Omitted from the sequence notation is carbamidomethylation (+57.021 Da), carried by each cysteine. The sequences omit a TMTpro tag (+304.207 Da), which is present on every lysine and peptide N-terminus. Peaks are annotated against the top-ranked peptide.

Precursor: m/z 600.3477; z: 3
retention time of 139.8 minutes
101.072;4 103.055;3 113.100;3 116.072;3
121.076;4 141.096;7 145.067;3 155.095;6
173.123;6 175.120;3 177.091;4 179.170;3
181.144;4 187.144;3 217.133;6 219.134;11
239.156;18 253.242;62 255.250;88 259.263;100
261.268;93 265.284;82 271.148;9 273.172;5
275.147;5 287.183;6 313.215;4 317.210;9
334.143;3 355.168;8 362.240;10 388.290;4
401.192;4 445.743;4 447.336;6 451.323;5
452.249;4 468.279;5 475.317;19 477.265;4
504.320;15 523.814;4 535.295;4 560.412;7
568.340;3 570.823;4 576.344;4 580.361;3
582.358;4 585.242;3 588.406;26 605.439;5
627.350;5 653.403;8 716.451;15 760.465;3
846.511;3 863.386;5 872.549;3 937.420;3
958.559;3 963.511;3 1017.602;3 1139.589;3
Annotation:
- immonium Q, 101.072
- b1, 362.240
- y1, 451.323
- b2, 475.317
- a3, 560.412
- y2, 582.358
- b3, 588.406
- y3, 653.403
- b4, 716.451
Peptide: GILQPFADAMK
Certainty: weak, 55%
Observed mass: 1798.021 Da

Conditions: Origin (species): Cricetulus griseus. Conditions of this sample: run type: fraction series; strain: CHO-K1 GS; material: cells; extract: tryptic peptides, high pH reversed-phase fraction; fraction: fraction 4. Protease for the digest: trypsin. Instrument of acquisition: timsTOF Pro.